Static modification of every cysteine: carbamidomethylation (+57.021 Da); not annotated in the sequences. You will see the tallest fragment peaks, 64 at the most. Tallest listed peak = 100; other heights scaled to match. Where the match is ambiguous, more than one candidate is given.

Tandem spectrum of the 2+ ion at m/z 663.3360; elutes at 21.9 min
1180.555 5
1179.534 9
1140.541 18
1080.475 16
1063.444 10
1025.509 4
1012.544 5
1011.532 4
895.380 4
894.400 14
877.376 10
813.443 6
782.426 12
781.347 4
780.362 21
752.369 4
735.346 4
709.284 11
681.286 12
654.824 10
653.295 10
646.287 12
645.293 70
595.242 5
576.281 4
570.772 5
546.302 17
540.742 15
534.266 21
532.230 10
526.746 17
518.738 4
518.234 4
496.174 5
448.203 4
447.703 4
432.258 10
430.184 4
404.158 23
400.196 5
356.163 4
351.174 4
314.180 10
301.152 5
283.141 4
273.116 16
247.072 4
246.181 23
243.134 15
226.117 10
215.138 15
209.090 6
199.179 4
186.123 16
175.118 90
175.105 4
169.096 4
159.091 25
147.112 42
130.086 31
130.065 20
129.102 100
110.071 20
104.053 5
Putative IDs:
1. GKDENHVNWVK - 0.99
Error: +3.8 ppm; Intensity explained: 55%; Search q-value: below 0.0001
Peak labels:
1180.555 5 [?]
1179.534 9 [b10]
1140.541 18 [y9]
1080.475 16 [b9]
1063.444 10 [b9-17]
1025.509 4 [y8]
1012.544 5 [?]
1011.532 4 [?]
895.380 4 [?]
894.400 14 [b8]
877.376 10 [b8-17]
813.443 6 [?]
782.426 12 [y6]
781.347 4 [?]
780.362 21 [b7]
752.369 4 [a7]
735.346 4 [?]
709.284 11 [?]
681.286 12 [b6]
654.824 10 [prec-17^2]
653.295 10 [a6]
646.287 12 [?]
645.293 70 [?]
595.242 5 [?]
576.281 4 [?]
570.772 5 [y9^2]
546.302 17 [y4]
540.742 15 [b9^2]
534.266 21 [?]
532.230 10 [b9-17^2]
526.746 17 [?]
518.738 4 [?]
518.234 4 [?]
496.174 5 [internal-DENH]
448.203 4 [b8^2 isotope]
447.703 4 [b8^2]
432.258 10 [y3]
430.184 4 [b4]
404.158 23 [?]
400.196 5 [internal-VNW]
356.163 4 [?]
351.174 4 [internal-NHV]
314.180 10 [?]
301.152 5 [b3]
283.141 4 [b3-18]
273.116 16 [?]
247.072 4 [?]
246.181 23 [y2]
243.134 15 [?]
226.117 10 [?]
215.138 15 [?]
209.090 6 [?]
199.179 4 [?]
186.123 16 [b2]
175.118 90 [?]
175.105 4 [?]
169.096 4 [b2-17]
159.091 25 [Imm-W]
147.112 42 [y1]
130.086 31 [y1-17]
130.065 20 [?]
129.102 100 [y1-18]
110.071 20 [Imm-H]
104.053 5 [?]

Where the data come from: The sample originates from Mytilus edulis. Recorded for this sample: material: digestive gland mitochondria; extract: phosphoprotein enrichment; treatment: hypoxia-reoxygenation (10 min anoxia, 15 min reoxygenation). Proteins were digested with trypsin. Acquired on Q Exactive.